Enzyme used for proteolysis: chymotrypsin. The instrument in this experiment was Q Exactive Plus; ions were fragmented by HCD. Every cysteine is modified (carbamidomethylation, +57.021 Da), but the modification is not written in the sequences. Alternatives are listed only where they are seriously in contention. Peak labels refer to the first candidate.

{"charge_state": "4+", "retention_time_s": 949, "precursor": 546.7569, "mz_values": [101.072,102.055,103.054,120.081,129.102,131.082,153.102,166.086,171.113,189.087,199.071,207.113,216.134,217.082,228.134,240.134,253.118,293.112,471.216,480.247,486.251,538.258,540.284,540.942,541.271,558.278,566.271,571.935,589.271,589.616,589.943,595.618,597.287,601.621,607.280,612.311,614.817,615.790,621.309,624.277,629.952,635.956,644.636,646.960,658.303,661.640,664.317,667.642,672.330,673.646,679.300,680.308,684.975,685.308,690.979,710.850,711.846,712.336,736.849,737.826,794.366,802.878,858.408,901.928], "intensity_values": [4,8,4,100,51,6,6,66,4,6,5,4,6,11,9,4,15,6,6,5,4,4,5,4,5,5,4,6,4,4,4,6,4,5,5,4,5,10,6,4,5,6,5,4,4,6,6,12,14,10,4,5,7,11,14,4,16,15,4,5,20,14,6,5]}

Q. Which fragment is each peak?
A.
101.07: Imm-Q
102.06: Imm-E
120.08: Imm-F
166.09: y1+
189.09: int(DT-CO)
199.07: int(DT-H2O)
216.13: int(KS)
217.08: int(DT)
228.13: b2+
253.12: y2+
471.22: b4+
571.94: y14+++
597.29: y5+
601.62: b15+++
614.82: b10++
644.64: b16+++
672.33: b11++
673.65: b17+++
690.98: y17+++
736.85: b12++
794.37: b13++
858.41: b14++
901.93: b15++

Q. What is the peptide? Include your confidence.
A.
1) INQDKRKDTEDEDKSESF (99%)